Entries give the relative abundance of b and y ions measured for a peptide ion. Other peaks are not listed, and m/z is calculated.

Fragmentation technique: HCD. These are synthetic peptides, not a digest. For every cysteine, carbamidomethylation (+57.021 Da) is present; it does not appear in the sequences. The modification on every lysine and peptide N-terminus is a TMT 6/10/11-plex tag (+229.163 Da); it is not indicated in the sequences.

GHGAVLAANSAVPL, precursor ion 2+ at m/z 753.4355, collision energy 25
229.155 100 y2
328.223 6 y3
418.253 8 b7^2
453.772 17 b8^2
510.793 31 b9^2
552.309 1 b4
554.309 44 b10^2
589.828 61 b11^2
639.362 54 b12^2
651.378 6 b5
764.462 7 b6
835.499 6 b7
906.536 7 b8
1020.579 3 b9
1178.648 11 b11
1277.716 56 b12

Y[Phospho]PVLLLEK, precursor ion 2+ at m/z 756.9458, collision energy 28
376.276 53 y1
473.200 100 b1
505.318 25 y2
520.849 4 y7^2
618.402 30 y3
669.321 11 b3
731.486 25 y4
782.405 23 b4
844.570 8 y5
895.489 22 b5
1008.573 15 b6
1040.692 64 y7
1137.616 21 b7

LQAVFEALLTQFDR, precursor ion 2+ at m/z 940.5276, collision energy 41
175.119 100 y1
290.146 5 y2
343.254 77 b1
437.214 5 y3
471.313 76 b2
482.267 9 y8^2
542.350 63 b3
565.273 9 y4
641.418 66 b4
666.321 10 y5
779.405 10 y6
788.487 25 b5
892.489 8 y7
917.529 40 b6
963.526 25 y8
988.567 42 b7
1092.568 10 y9
1101.651 11 b8
1338.705 8 y11
1537.801 10 y13

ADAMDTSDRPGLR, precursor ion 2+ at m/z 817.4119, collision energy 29
175.119 17 y1
301.207 9 b1
416.234 62 b2
442.277 54 y4
451.246 7 y8^2
487.271 11 b3
596.777 9 b9^2
598.378 100 y5
609.798 52 y11^2
618.312 8 b4
667.312 7 y12^2
730.356 18 b12^2
733.339 84 b5
834.386 4 b6
901.485 41 y8
1036.445 64 b8
1192.547 8 b9
1218.590 10 y11

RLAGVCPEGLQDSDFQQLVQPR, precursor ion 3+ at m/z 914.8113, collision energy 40
175.119 52 y1
193.639 5 b1^2
272.172 66 y2
314.211 14 b4^2
363.745 5 b5^2
386.271 20 b1
400.230 39 y3
443.760 52 b6^2
492.287 14 b7^2
499.299 39 y4
556.808 79 b8^2
570.393 14 b3
585.319 100 b9^2
612.383 37 y5
627.414 19 b4
641.861 17 b10^2
705.890 8 b11^2
726.482 35 b5
740.441 54 y6
763.403 37 b12^2
864.433 43 b14^2
868.500 48 y7
886.513 28 b6
1001.996 8 b16^2
1015.568 88 y8
1112.608 29 b8
1130.595 23 y9
1169.630 46 b9
1217.627 72 y10
1282.714 12 b10
1332.654 46 y11
1410.772 7 b11
1460.713 19 y12
1573.797 6 y13
1630.818 6 y14
1727.858 7 b14

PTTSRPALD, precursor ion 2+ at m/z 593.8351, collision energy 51
247.129 26 y2
415.219 50 y4
428.271 97 b2
529.318 100 b3
571.320 26 y5
616.350 53 b4
658.352 12 y6
759.400 17 y7
860.447 21 y8
869.504 31 b6